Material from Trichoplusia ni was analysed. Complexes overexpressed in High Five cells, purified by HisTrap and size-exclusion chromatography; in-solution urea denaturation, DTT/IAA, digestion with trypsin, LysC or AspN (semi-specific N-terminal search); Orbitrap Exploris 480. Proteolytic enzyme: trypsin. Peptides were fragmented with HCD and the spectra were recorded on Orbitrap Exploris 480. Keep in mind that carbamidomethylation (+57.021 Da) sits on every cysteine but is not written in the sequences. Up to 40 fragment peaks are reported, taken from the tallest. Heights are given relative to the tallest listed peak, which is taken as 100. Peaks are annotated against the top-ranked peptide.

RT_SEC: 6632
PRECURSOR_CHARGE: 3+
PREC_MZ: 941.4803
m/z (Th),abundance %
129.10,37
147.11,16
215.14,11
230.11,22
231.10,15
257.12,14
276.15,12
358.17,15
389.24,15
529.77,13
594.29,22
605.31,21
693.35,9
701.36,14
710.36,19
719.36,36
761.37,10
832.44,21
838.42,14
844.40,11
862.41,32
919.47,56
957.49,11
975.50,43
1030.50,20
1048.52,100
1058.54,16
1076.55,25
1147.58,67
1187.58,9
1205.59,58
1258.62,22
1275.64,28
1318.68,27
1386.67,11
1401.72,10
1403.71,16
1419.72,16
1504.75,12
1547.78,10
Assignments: 147.11 y1, 276.15 y2, 389.24 y3, 605.31 y5, 719.36 y6, 832.44 y7, 919.47 y8, 1048.52 y9, 1147.58 y10, 1275.64 y11, 1403.71 y12, 1504.75 y13, 761.37 b7, 862.41 b8, 975.50 b9, 1076.55 b10, 1205.59 b11, 1318.68 b12, 1419.72 b13, 710.36 b13(2+), 1547.78 b14, 838.42 b15(2+), 129.10 y1-H2O, 1030.50 y9-H2O, 1258.62 y11-NH3, 1386.67 y12-NH3, 693.35 y12-H2O(2+), 844.40 b8-H2O, 957.49 b9-H2O, 1058.54 b10-H2O, 529.77 b10-H2O(2+), 1187.58 b11-H2O, 594.29 b11-H2O(2+), 1401.72 b13-H2O, 215.14 TI internal, 230.11 TQ internal, 231.10 ET internal, 257.12 QQ internal, 358.17 TQQ internal
Leading candidate: KLSTSDETITELTQQVESLNSELEK - 0.99
Modified residues: none
Calculated monoisotopic mass: 2821.4080 Da
Mass error: +3.9 ppm
Cleavages seen: 17 of 24
From protein: Nucleoprotein TPR (LOC113495827, A0A7E5VQQ7)
Residues: 83-107
Organism: Trichoplusia ni